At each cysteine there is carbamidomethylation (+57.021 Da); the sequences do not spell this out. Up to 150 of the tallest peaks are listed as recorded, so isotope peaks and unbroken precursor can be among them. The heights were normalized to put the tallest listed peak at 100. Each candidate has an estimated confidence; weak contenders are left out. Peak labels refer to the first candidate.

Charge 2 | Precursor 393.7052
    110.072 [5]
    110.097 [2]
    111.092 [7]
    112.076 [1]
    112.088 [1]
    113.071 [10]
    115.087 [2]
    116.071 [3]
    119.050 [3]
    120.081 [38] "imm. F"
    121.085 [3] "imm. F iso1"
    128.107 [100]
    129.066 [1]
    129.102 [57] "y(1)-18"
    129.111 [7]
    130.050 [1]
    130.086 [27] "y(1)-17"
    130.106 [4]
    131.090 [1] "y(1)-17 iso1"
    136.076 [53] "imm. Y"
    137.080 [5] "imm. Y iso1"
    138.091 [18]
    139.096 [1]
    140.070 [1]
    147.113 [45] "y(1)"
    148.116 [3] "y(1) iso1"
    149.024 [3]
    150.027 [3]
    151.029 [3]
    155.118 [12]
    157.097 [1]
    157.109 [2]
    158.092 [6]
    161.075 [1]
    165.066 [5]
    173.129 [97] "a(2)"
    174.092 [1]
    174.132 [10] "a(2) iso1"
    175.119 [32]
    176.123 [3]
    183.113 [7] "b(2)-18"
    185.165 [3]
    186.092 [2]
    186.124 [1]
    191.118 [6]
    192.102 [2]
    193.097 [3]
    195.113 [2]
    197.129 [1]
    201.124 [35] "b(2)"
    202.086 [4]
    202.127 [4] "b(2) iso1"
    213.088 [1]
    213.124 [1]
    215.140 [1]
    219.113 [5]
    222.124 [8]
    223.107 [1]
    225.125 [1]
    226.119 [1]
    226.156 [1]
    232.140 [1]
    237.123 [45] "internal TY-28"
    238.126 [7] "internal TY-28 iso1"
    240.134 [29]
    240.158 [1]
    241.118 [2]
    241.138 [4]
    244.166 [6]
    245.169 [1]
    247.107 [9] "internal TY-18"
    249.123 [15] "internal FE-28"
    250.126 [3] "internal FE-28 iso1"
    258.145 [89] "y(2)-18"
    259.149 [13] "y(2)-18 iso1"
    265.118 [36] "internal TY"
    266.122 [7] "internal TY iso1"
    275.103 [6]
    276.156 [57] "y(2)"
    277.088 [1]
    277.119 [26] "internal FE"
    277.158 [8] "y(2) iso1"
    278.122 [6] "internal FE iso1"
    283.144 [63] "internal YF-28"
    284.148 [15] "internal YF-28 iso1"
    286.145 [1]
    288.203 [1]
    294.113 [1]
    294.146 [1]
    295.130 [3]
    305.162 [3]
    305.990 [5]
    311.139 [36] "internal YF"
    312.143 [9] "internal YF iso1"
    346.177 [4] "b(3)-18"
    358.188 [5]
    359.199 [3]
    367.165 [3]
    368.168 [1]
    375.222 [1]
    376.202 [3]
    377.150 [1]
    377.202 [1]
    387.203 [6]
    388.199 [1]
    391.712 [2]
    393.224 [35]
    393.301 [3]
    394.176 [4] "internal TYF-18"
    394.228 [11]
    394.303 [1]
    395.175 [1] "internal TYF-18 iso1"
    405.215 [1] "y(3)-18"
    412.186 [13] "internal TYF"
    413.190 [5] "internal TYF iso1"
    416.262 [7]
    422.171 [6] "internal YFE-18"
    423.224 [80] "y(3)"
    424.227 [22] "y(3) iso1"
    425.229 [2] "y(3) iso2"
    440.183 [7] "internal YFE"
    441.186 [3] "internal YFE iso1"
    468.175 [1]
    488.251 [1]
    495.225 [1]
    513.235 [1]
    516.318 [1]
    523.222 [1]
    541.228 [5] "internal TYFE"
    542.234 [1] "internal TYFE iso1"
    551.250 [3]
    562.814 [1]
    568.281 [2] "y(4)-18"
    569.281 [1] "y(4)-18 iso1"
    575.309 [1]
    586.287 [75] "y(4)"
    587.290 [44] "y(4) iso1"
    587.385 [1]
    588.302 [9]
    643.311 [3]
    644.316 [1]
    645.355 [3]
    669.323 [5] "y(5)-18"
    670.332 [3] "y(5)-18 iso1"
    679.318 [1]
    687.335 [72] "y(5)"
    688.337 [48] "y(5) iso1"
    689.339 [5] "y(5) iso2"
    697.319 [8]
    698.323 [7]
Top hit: VTYFEK (confident)
Theoretical neutral mass: 785.3960 Da; From protein: Dedicator of cytokinesis protein 8 (DOCK8, Q8NF50); Protein positions: 1881-1886; Precursor neutral mass: 785.396 Da

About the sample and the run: The sample originates from Homo sapiens. Digested with trypsin. Peptide fragmentation: HCD.